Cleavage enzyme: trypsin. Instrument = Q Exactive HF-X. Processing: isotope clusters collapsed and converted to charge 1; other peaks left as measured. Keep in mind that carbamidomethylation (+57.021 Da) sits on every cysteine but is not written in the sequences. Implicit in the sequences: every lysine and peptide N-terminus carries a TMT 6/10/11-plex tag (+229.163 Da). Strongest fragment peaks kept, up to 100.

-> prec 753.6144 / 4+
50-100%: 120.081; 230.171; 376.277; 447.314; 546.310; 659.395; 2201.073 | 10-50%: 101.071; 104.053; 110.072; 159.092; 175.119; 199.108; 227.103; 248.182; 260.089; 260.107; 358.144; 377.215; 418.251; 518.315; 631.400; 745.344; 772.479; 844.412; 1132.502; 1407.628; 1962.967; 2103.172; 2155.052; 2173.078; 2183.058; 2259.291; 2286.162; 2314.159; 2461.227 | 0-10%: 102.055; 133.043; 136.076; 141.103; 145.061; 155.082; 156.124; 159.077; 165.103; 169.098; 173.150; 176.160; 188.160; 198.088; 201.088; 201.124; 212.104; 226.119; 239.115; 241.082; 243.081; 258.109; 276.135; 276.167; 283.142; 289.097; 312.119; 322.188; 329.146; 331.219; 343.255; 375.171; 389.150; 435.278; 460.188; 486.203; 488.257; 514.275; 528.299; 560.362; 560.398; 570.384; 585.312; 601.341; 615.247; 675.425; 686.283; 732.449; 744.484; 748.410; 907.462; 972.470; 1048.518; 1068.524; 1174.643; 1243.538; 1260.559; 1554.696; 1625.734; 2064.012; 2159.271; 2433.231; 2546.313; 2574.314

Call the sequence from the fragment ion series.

The neutral mass of the precursor (m/z 753.6144, 4+) is 3010.428 Da.

From a start of water plus a proton (19.018), the y ions read from the C-terminal end:
y1 175.119: +156.101 = R
y2 276.167: +101.048 = T
y3 377.215: +101.048 = T
y4 514.275: +137.060 = H
y5 585.312: +71.037 = A
y6 745.344: +160.032 = C(+57.02)
y7 844.412: +99.068 = V
y8 972.470: +128.058 = Q
y9 1132.502: +160.032 = C(+57.02)
y10 1260.559: +128.057 = Q
y11 1407.628: +147.069 = F
y12 1554.696: +147.068 = F
y13 1625.734: +71.038 = A
Gap between the last y ion and the whole peptide (MH+): 1385.70 = a gap, left open

From a start of one proton (1.007), the b ions read from the N-terminal end:
b1 331.219: +330.212 = T with the terminal +229.16
b2 418.251: +87.032 = S
b3 546.310: +128.059 = Q
b4 659.395: +113.085 = L/I
b5 772.479: +113.084 = L/I

Given the precursor mass, the b ion at 772.479 and the y ion at 1625.734 break bonds that are 614.23 apart: a gap, left open

Sequence with mass gaps: TSQLL[gap 614.23]AFFQCQVCAHTTR. Leu and Ile weigh the same, so both are written L.

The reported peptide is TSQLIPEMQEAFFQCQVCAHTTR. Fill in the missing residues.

PEMQE weighs 614.237, for the gap of 614.23.
Calculated mass 3010.430 Da; observed 3010.428 Da.

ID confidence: near certain, 99%
Peak annotations: 101.07 = Imm-Q; 102.06 = Imm-E; 104.05 = Imm-M; 110.07 = Imm-H; 120.08 = Imm-F; 133.04 = Imm-C(cam); 175.12 = y1; 230.17 = cleaved tag; 276.17 = y2; 329.15 = QEA internal; 331.22 = b1; 358.14 = PEM internal; 377.22 = y3; 389.15 = EMQ internal; 418.25 = b2; 460.19 = MQEA internal; 486.20 = PEMQ internal; 514.28 = y4; 518.32 = a3; 528.30 = b3-H2O; 546.31 = b3; 585.31 = y5; 615.25 = PEMQE internal; 631.40 = a4; 659.40 = b4; 686.28 = PEMQEA internal; 744.48 = a5; 745.34 = y6; 772.48 = b5; 844.41 = y7; 972.47 = y8; 1132.50 = y9; 1243.54 = y10-NH3; 1260.56 = y10; 1407.63 = y11; 1554.70 = y12; 1625.73 = y13